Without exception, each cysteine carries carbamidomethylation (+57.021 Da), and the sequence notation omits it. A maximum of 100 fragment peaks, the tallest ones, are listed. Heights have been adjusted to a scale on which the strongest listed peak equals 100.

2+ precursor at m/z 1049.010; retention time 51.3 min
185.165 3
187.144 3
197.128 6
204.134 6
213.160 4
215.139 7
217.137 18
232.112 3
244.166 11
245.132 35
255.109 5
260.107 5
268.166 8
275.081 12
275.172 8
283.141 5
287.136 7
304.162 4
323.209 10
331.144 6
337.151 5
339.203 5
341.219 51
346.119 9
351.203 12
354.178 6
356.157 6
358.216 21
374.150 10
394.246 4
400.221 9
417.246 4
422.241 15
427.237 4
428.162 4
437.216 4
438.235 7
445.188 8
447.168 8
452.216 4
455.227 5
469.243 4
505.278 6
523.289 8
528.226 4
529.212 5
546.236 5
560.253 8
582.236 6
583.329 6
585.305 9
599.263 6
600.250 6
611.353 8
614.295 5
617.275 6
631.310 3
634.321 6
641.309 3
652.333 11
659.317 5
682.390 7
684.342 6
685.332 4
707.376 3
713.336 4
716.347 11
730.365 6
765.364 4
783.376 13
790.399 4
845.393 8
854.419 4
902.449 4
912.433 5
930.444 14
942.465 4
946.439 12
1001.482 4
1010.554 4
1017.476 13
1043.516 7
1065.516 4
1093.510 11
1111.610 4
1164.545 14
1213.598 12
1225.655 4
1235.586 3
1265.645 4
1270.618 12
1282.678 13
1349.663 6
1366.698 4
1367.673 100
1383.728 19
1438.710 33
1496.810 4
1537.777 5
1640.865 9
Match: ITANCVAPGPVATEMFYAGK
Estimated probability: 0.99
Competing matches: none found
Modified residues: only the fixed ones; Matched intensity: 44%; Neutral mass: 2096.005 Da; Order not shown by the fragments: I1-T2, A3-N4, P10-V11, G19-K20
Assigned peaks: {"187.14": "a2+", "197.13": "b2-H2O+", "204.13": "y2+", "215.14": "b2+", "268.17": "b3-H2O+", "275.17": "y3+", "287.14": "TAN internal", "331.14": "CVA internal", "346.12": "ANC internal", "351.20": "PGPV internal", "374.15": "NCV internal", "400.22": "b4+", "422.24": "PGPVA internal", "438.24": "y4+", "445.19": "ANCV internal", "447.17": "TANC internal", "523.29": "PGPVAT internal", "560.25": "b5+", "585.31": "y5+", "641.31": "b6-H2O+", "659.32": "b6+", "684.34": "y13++", "713.34": "b7-NH3+", "716.35": "y6+", "730.37": "b7+", "845.39": "y7+", "946.44": "y8+", "1017.48": "y9+", "1213.60": "y11+", "1270.62": "y12+", "1349.66": "y13-H2O+", "1367.67": "y13+", "1438.71": "y14+", "1537.78": "y15+"}

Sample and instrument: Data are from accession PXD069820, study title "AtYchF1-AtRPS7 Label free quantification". The sample was sourced from Arabidopsis thaliana. Experimental condition: material: whole seedlings; time: 11 days old. The protease used was trypsin. Spectra were acquired by HCD fragmentation; the instrument was Orbitrap Fusion Lumos.